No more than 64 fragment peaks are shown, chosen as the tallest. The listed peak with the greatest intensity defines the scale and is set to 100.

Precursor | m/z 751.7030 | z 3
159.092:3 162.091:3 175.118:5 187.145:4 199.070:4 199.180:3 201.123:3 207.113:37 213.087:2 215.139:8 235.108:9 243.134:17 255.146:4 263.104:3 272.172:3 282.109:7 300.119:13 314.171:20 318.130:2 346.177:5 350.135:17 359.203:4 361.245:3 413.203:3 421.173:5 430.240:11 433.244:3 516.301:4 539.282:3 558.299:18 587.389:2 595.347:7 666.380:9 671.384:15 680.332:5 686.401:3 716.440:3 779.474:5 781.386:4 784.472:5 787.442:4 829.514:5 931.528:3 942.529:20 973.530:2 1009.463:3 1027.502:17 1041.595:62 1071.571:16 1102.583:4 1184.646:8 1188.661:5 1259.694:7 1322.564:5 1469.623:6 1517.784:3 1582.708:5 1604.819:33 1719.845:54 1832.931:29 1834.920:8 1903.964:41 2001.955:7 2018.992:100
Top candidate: SFDALDSWRDEFLIQASPR
Probability correct: 99%
Modifications: none
Matched intensity: 58%
Bond coverage: 14 of 18
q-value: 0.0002
Protein: Uncharacterized protein (SMACR_02569, A0A8S8ZWY1)
Location: 95-113
Observed mass: 2252.087 Da
Order not fixed by the main ion series: S1-F2, W8-E11
Assignments:
2018.992 → y17
1719.845 → y14
1903.964 → y16
207.113 → a2
1604.819 → y13
1832.931 → y15
558.299 → y5
350.135 → b3
671.384 → y6
430.240 → y4
235.108 → b2
2001.955 → y17-NH3
1469.623 → b12
784.472 → y7
1582.708 → b13
1322.564 → b11
175.118 → y1
421.173 → b4
255.146 → y2-NH3
359.203 → y3
931.528 → y8
1517.784 → y12
159.092 → imm(W)
263.104 → int. FD
272.172 → y2

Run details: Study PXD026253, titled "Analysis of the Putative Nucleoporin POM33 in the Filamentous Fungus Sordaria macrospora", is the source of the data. Source organism: Sordaria macrospora. Sample conditions: material: mycelium; medium: biomalt maize medium (BMM), liquid; time: 3 days growth; extract: anti-TagRFP-T pulldown, in-gel tryptic digest. The proteins underwent trypsin digestion. Data acquired on Q Exactive HF. Multiply charged fragments may be listed at their singly charged m/z, since the data were charge-deconvoluted.